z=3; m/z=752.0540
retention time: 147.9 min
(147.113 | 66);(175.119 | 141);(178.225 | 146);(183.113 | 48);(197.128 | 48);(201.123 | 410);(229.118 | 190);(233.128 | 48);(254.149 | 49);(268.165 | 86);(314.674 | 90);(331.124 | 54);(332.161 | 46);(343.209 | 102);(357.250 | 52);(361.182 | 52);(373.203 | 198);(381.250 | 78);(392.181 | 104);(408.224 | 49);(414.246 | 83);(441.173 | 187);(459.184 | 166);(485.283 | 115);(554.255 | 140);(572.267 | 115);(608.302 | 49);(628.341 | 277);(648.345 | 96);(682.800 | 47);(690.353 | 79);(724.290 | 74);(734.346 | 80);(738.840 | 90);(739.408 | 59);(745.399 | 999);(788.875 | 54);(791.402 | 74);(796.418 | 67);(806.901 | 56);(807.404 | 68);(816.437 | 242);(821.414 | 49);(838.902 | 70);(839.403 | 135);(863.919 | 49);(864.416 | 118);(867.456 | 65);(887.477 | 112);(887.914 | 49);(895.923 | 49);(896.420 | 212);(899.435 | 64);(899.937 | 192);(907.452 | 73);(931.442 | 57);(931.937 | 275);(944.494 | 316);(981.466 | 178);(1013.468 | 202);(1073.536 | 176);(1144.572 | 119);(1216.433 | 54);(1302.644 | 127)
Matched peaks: {"175.119": "y1 +R", "343.209": "y3 +PA", "414.246": "y4 +A", "485.283": "y5 +A", "648.345": "y6 +Y", "745.399": "y7 +P", "373.203": "y7++", "816.437": "y8 +A", "887.477": "y9 +A", "944.494": "y10 +G", "1073.536": "y11 +E", "1144.572": "y12 +A", "1302.644": "y14 +SA", "331.124": "b4", "459.184": "b6 +GA", "572.267": "b7 +I", "441.173": "b6-H2O", "554.255": "b7-H2O", "821.414": "b10-H2O", "183.113": "IS-H2O internal", "197.128": "PV internal", "201.123": "IS internal", "268.165": "PVA internal", "332.161": "APY internal", "381.250": "AIPV internal"}
Peptide call: DGGTGAIPVAISAAEGAAPYAAPAR, confident, 99%
PTMs: none; Chemical formula: C98H156N28O33; Theoretical neutral mass: 2253.1390 Da; Intensity explained: 53%; Bonds covered: 15 of 24; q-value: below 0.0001; Protein match: Ankyrin repeat domain-containing protein 11 (Ankrd11, E9Q4F7); Position in protein: 2027-2051; Taxon: Mus musculus

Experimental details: The material is from Mus musculus. Sample conditions: strain: TSGFP trophoblast stem cell line; material: trophoblast stem cells; genotype: Tbl1x-3xFlag overexpression; treatment: PD0325901; dose: 3 µM; extract: anti-FLAG co-immunoprecipitation of nuclear extract, on-bead digest; method: Orbitrap Fusion Lumos. The enzyme used for digestion was trypsin. Fragmentation: HCD.